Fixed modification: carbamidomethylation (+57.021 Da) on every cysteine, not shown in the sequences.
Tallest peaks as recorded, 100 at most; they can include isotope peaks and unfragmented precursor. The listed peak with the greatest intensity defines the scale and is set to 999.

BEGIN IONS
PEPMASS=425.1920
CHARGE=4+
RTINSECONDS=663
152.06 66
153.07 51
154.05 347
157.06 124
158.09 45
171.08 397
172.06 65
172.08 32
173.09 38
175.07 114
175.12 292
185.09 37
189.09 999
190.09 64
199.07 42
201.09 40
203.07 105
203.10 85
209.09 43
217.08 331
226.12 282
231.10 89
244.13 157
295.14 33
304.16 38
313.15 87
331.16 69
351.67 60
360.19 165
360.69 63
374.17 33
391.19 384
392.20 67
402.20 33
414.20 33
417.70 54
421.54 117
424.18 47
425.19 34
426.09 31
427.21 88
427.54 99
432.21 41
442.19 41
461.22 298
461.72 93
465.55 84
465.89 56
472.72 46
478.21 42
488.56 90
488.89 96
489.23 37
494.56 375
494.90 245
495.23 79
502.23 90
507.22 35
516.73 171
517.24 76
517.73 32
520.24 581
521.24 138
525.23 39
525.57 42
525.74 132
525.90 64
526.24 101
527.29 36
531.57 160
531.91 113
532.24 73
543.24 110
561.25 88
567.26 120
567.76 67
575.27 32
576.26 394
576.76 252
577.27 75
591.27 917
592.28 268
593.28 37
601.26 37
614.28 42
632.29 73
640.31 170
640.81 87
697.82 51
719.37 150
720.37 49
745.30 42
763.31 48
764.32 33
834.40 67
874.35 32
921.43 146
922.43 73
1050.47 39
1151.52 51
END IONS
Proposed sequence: SESDKTESDKAESER (very strong, 99%)
Chemical formula: C65H108N20O33 | Share of listed intensity explained: 74% | Cleavages seen: 13 of 14 | Protein match: Neurofilament protein (NF220, Q25388) | Neutral mass: 1696.739 Da | Order not shown by the fragments: S1-E2
Identified fragments: 175.12: y1; 304.16: y2; 391.19: y3; 520.24: y4; 591.27: y5; 719.37: y6; 360.19: y6++; 834.40: y7; 417.70: y7++; 921.43: y8; 461.22: y8++; 1050.47: y9; 525.74: y9++; 1151.52: y10; 576.26: y10++; 640.31: y11++; 427.21: y11+++; 697.82: y12++; 465.55: y12+++; 494.56: y13+++; 217.08: b2; 158.09: y1-NH3; 374.17: y3-NH3; 502.23: y4-H2O; 351.67: y6-NH3++; 516.73: y9-H2O++; 567.26: y10-H2O++; 199.07: b2-H2O; 189.09: a2; 173.09: AE-CO internal; 175.07: SD-CO internal; 201.09: AE internal; 203.07: SD internal; 203.10: TE-CO internal; 231.10: TE internal; 244.13: DK internal; 313.15: SDK-H2O internal; 331.16: SDK internal; 402.20: SDKA internal; 432.21: SDKT internal; 190.09: a2 13C; 360.69: y6++ 13C; 392.20: y3 13C; 427.54: y11+++ 13C; 461.72: y8++ 13C; 465.89: y12+++ 13C; 494.90: y13+++ 13C; 495.23: y13+++ 13C2; 517.24: y9-H2O++ 13C; 517.73: y9-H2O++ 13C2; 521.24: y4 13C; 526.24: y9++ 13C; 567.76: y10-H2O++ 13C; 576.76: y10++ 13C; 577.27: y10++ 13C2; 592.28: y5 13C; 593.28: y5 13C2; 640.81: y11++ 13C; 720.37: y6 13C; 922.43: y8 13C

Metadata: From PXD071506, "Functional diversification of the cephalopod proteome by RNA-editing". Organisms in this study: Homo sapiens and Doryteuthis pealeii. Digestion: trypsin. These are HCD spectra acquired on Orbitrap Exploris 480.